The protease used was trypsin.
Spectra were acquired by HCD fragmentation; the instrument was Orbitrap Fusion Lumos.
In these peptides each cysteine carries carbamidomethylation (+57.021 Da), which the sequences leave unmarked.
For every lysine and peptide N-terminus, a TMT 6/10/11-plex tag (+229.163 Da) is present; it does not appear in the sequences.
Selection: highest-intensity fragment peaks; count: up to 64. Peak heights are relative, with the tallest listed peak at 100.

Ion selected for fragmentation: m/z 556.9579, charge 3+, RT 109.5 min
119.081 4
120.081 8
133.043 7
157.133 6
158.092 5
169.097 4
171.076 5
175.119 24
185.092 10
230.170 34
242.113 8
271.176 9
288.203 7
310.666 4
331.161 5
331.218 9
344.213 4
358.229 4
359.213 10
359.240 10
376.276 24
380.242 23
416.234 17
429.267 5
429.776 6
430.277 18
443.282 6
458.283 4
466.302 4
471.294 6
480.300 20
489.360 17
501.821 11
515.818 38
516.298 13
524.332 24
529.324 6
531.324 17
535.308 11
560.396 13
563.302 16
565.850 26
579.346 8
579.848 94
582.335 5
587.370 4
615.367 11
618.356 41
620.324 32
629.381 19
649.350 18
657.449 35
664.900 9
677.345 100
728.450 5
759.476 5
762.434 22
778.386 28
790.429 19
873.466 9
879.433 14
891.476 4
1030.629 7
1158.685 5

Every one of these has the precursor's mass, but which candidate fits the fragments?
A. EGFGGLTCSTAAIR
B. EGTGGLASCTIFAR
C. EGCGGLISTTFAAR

The answer is A.

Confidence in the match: 99%
Annotated peaks:
ion	m/z
Imm-F	120.08
Imm-C(cam)	133.04
y1-NH3	158.09
y1	175.12
whole tag	230.17
y2-NH3	271.18
y2	288.20
int. STAA	331.16
a1	331.22
b1	359.21
y3	359.24
b2	416.23
y4	430.28
y5	531.32
a3	535.31
b3	563.30
y6	618.36
b4	620.32
a5	649.35
b5	677.35
a6	762.43
y7	778.39
b6	790.43
b7-H2O	873.47
y8	879.43
b7	891.48
Likely also present: KGDVTAQVALQPALK (4+), giving y1 376.28, y2 489.36, y3 560.40, y4 657.45, b3 759.48, b6 1030.63, b7 1158.69